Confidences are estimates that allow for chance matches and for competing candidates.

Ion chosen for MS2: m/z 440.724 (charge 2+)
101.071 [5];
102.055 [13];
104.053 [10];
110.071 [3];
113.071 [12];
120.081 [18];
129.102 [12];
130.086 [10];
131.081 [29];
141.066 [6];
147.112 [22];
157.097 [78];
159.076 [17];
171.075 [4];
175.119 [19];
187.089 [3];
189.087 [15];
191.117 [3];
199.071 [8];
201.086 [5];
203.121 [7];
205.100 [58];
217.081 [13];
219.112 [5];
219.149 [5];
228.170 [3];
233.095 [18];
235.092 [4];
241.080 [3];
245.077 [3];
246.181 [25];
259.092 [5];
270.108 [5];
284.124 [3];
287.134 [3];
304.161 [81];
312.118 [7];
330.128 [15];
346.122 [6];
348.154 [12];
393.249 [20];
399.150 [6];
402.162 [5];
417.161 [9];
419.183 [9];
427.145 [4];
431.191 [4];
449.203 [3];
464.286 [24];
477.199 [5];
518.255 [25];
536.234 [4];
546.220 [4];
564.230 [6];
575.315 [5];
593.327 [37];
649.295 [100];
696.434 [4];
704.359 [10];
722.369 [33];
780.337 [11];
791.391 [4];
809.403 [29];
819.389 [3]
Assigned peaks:
mz,ion
102.06,imm. E
120.08,imm. F
129.10,y1-H2O
130.09,y1-NH3
131.08,a2
141.07,b2-H2O
147.11,y1
159.08,b2
228.17,y2-H2O
246.18,y2
270.11,b3-H2O
312.12,internal EEA-H2O
330.13,internal EEA
346.12,internal SEE
348.15,internal EAF
393.25,y3
399.15,b4-H2O
417.16,b4
464.29,y4
477.20,internal EEAF
575.32,y5-H2O
593.33,y5
704.36,y6-H2O
722.37,y6
791.39,y7-H2O
809.40,y7
Shortlist: {"ASEEAFVK": 0.99}
Monoisotopic mass: 879.4338 Da
Share of listed intensity explained: 41%
Backbone bonds with an ion: 7 of 7

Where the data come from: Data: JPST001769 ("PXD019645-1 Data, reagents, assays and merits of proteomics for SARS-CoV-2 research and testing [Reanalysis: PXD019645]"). Digestion: trypsin. Acquired on Orbitrap Fusion Lumos.